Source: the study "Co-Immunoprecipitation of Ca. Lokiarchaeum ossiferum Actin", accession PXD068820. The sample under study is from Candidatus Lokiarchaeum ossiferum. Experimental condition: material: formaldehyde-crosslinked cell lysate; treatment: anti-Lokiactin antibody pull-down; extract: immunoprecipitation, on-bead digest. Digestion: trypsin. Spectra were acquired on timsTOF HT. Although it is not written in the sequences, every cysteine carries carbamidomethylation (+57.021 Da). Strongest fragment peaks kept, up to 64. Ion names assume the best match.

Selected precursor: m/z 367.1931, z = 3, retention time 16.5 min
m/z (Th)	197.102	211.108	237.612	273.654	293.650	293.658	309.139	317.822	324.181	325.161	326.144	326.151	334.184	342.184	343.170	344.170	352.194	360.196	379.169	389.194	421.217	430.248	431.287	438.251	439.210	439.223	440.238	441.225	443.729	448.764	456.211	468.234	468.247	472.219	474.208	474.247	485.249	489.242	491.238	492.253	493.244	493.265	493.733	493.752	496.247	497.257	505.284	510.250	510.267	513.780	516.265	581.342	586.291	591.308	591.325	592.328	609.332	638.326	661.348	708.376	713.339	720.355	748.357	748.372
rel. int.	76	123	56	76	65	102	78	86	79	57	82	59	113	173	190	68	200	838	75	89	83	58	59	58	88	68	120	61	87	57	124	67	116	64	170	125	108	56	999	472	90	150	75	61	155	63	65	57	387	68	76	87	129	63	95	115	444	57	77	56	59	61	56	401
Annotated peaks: 237.612 (y4-17^2+), 326.144 (internal THS), 334.184 (b3-18), 342.184 (y3-18), 343.170 (y3-17), 352.194 (b3), 360.196 (y3), 421.217 (b4-18), 439.223 (b4), 474.208 (y4-17), 491.238 (y4), 492.253 (b5-18), 493.752 (y9^2+), 510.267 (b5), 581.342 (a6), 591.325 (b6-18), 609.332 (b6), 661.348 (y6), 748.372 (y7)
Ranking:
1. ITHSAVMQGR (prob. 99%)
Modifications: none
Molecular formula: C45H78N16O14S
Theoretical neutral mass: 1098.5604 Da
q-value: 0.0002
Measured neutral mass: 1098.557 Da
Stretches of unproven order: T2-H3, Q8-R10